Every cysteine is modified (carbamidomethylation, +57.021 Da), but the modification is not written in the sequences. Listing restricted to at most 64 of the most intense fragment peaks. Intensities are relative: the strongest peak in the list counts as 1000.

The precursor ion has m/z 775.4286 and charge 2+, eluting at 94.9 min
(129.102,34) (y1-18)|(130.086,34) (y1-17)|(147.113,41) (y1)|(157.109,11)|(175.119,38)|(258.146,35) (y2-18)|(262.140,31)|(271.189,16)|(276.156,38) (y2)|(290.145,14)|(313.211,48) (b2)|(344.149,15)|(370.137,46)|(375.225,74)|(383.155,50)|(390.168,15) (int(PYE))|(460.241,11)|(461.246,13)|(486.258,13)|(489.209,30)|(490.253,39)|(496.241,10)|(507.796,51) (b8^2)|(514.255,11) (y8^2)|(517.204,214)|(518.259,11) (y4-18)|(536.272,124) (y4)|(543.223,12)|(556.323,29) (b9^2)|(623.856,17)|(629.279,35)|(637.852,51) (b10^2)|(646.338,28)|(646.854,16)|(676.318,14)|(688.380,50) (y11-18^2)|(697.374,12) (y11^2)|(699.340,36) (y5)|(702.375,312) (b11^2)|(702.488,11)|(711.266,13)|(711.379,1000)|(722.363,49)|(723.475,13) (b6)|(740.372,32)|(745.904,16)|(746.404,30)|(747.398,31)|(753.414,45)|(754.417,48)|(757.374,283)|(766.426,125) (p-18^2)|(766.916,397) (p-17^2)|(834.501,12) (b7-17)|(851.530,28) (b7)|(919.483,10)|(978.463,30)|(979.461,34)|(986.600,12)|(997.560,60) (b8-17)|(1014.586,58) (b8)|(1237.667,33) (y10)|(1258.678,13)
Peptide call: RRPITVQYPYEK
Assignment confidence: very high
Could also be: none close
Chemical formula: C71H112N20O19; Error: +0.9 ppm; Intensity explained: 41%; Precursor neutral mass: 1548.843 Da; Residues whose order the peaks leave open: P3-I4, T5-V6

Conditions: Recorded for this sample: organism: Synechococcus; treatment: cyanophage infection. Enzymatic digestion was performed using trypsin. Run on Q Exactive, fragmented with HCD.